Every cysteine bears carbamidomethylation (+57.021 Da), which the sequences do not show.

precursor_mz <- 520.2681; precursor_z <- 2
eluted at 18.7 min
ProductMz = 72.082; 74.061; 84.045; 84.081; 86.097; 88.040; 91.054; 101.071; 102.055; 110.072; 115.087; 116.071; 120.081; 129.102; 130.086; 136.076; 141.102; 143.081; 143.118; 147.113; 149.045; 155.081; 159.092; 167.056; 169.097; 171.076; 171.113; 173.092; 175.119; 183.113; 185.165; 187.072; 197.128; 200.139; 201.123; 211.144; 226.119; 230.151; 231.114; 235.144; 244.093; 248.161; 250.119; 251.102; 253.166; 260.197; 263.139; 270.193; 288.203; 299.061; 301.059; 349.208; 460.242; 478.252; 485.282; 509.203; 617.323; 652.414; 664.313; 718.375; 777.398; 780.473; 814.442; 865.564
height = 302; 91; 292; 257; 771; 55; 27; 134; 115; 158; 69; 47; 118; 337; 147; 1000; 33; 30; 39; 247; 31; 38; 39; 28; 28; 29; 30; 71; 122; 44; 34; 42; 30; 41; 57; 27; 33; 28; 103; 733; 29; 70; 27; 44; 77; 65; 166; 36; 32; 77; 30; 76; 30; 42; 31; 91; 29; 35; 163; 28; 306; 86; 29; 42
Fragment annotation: 147.113 y1; 248.161 y2; 349.208 y3; 478.252 y4; 664.313 y6; 777.398 y7; 263.139 b2; 129.102 y1-H2O; 130.086 y1-NH3; 230.151 y2-H2O; 460.242 y4-H2O; 231.114 y4-NH3^2; 235.144 a2; 143.118 int(LG-CO); 171.113 int(LG); 187.072 int(GE); 72.082 V immonium; 74.061 T immonium; 84.045 E-H2O immonium; 84.081 K-NH3 immonium; 86.097 L/I immonium; 102.055 E immonium; 136.076 Y immonium
Ranking:
  YVLGEETTK - very high
Modifications: none | Precursor mass error: -1.6 ppm | Matched intensity: 72% | Backbone bonds with an ion: 6 of 8 | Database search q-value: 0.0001 | Order not fixed by the main ion series: Y1-V2, G4-E5

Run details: The sample material stems from Homo sapiens. Recorded for this sample: strain: HEK293T; material: cells; treatment: paclitaxel (mitotic arrest); time: mitosis; medium: DMEM with 10% fetal bovine serum; extract: anti-FLAG immunoprecipitation, in-gel digest. The proteins underwent trypsin digestion. These are HCD spectra acquired on Q Exactive HF.